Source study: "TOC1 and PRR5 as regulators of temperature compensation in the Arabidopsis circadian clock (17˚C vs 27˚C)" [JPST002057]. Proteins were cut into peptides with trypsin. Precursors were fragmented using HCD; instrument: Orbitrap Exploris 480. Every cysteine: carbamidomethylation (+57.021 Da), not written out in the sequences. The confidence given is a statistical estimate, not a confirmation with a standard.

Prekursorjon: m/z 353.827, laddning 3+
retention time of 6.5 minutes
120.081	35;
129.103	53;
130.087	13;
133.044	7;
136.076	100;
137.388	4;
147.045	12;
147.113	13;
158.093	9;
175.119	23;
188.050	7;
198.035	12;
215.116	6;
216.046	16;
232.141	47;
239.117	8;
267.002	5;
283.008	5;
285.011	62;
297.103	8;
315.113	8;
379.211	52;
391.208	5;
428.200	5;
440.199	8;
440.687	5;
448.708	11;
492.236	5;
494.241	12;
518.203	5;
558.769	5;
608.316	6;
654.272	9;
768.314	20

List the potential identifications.
1. YKNCDFGR, 99%

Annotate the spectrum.
136.076 = imm. Y, 379.211 = y3, 232.141 = y2, 120.081 = imm. F, 175.119 = y1, 768.314 = y6, 494.241 = y4, 448.708 = y7 2+, 654.272 = y5, 158.093 = y1-NH3, 440.199 = y7-NH3 2+, 133.044 = imm. C(cam), 215.116 = y2-NH3, 518.203 = int(KNCD)